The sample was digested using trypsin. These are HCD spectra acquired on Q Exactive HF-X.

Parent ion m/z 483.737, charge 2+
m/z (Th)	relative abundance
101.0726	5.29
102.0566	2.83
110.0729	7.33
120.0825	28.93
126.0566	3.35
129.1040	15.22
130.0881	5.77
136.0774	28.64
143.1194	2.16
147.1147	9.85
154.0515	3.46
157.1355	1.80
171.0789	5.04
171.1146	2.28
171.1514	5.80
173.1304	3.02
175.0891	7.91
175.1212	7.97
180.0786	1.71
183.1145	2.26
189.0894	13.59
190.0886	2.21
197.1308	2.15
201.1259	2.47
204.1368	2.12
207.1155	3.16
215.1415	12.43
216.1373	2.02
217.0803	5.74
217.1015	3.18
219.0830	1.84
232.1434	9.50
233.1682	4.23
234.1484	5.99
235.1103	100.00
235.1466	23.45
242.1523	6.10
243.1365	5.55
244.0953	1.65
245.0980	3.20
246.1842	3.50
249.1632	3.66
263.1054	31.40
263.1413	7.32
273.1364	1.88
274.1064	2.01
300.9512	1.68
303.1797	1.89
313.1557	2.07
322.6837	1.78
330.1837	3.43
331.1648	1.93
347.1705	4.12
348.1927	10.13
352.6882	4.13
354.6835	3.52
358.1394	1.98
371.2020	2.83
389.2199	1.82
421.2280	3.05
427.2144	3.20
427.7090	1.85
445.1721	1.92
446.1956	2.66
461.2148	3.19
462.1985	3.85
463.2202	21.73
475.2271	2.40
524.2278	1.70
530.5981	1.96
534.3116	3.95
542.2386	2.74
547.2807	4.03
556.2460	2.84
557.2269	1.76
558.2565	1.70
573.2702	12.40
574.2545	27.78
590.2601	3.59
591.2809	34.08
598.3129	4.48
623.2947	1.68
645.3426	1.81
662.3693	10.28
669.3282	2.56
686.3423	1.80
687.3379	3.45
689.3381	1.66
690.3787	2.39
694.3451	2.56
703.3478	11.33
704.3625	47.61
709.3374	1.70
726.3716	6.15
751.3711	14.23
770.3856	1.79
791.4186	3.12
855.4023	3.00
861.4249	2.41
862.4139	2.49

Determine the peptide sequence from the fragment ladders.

Precursor (2+) at m/z 483.737: neutral mass 965.459 Da.

We read the y series from the C-terminus, starting from water plus a proton (19.018):
y1 147.1147: +128.0969 = K
y2 234.1484: +87.0337 = S
y3 348.1927: +114.0443 = N
y4 463.2202: +115.0275 = D
y5 591.2809: +128.0607 = Q
y6 704.3625: +113.0816 = L/I
From the last y ion to the intact peptide (MH+): 262.10 = maybe D + F; order not shown

These steps get as far as [262.10]LQDNSK, leaving the gaps open. Any L could be I.

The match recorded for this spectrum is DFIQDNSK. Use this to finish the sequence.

Gap 262.10 -> DF (262.095)
Whole peptide: calculated 965.445 Da, measured 965.459.

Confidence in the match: 0.99
Fragment ions: y1+ = 147.11, y2+ = 234.15, y3+ = 348.19, y4+ = 463.22, y5+ = 591.28, y6+ = 704.36, y6++ = 352.69, b2+ = 263.11, y1-H2O+ = 129.10, y1-NH3+ = 130.09, y2-H2O+ = 216.14, y3-H2O+ = 330.18, y3-NH3+ = 331.16, y4-NH3+ = 446.20, y5-H2O+ = 573.27, y5-NH3+ = 574.25, y6-NH3+ = 687.34, b2-H2O+ = 245.10, a2+ = 235.11, parent-NH3++ = 475.23, internal IQ = 242.15, internal QD = 244.10, internal QDN = 358.14, internal QDNS = 445.17, Q immonium = 101.07, F immonium = 120.08
Likely interfering peptide: SEGFGDEVK, 2+, precursor 484.23. Ions: y2+ = 246.18, b3+ = 274.11, y5+ = 547.28, y6+ = 694.35, y7+ = 751.37